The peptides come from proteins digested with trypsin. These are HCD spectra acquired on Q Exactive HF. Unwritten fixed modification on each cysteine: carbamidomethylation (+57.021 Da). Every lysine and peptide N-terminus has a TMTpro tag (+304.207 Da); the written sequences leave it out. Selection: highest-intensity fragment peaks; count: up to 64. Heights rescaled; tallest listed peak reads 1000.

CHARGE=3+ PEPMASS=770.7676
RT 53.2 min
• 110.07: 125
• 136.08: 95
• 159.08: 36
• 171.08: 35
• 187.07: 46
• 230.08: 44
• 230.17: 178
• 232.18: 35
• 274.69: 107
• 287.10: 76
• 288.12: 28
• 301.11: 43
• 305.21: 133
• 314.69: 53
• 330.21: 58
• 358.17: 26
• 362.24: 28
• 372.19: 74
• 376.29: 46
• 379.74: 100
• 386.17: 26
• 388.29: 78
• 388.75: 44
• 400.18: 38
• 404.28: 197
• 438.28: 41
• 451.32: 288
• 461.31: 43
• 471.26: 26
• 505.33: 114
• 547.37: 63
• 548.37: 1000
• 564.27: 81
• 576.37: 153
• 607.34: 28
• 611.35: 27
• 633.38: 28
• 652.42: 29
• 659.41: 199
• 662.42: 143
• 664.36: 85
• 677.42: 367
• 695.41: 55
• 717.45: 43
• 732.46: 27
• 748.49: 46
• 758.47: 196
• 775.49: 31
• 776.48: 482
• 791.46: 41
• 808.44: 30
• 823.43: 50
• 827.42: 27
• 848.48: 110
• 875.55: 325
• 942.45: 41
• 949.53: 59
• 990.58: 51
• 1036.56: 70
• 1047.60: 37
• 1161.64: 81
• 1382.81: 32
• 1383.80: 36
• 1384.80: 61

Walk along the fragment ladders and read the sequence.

For the precursor at m/z 770.7676 in charge state 3+, the neutral mass is 2309.281 Da.

y ladder from the C-terminus, baseline water + proton = 19.018:
y1 451.32: +432.30 = K(+304.21)
y2 548.37: +97.05 = P
y3 662.42: +114.05 = N
y4 791.46: +129.04 = E
y5 848.48: +57.02 = G
y6 949.53: +101.05 = T
y7 1036.56: +87.03 = S
From the last y ion up to MH+: 1273.73 = a stretch of undetermined residues

b series, read from the N-terminus, beginning at a proton (1.007):
b1 404.28: +403.27 = V with the terminal +304.21
b2 505.33: +101.05 = T
b3 576.37: +71.04 = A
b4 677.42: +101.05 = T
b5 776.48: +99.06 = V
b6 875.55: +99.07 = V
b7 990.58: +115.03 = a gap consistent with D
b8 1047.60: +57.02 = G
b ion 1161.64: +114.04 = a gap consistent with N, or G + G

Joining the ladders at b 1161.64 and y 1036.56: 113.10 = L/I

These steps get as far as VTATVV[gap 115.03]G[gap 114.04]LSTGENPK, leaving the gaps open. Mass does not tell L from I, so L stands for either.

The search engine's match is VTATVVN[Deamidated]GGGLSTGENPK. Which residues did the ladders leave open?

- N[Deamidated]: calculated 115.027, observed 115.03
- GG: calculated 114.043, observed 114.04
The whole peptide comes to 2309.272 Da, against 2309.281 measured.

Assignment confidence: 99%
Ion assignments: 159.08 [int. TG] | 187.07 [int. GE] | 230.08 [int. N[Deamidated]GG] | 274.69 [y2^2] | 287.10 [int. N[Deamidated]GGG] | 288.12 [int. TGE] | 301.11 [int. GEN] | 305.21 [cleaved tag] | 376.29 [a1] | 404.28 [b1] | 451.32 [y1] | 505.33 [b2] | 548.37 [y2] | 576.37 [b3] | 659.41 [b4-H2O] | 662.42 [y3] | 677.42 [b4] | 748.49 [a5] | 758.47 [b5-H2O] | 776.48 [b5] | 791.46 [y4] | 808.44 [y14-H2O^2] | 848.48 [y5] | 875.55 [b6] | 949.53 [y6] | 990.58 [b7] | 1036.56 [y7] | 1047.60 [b8] | 1161.64 [b10]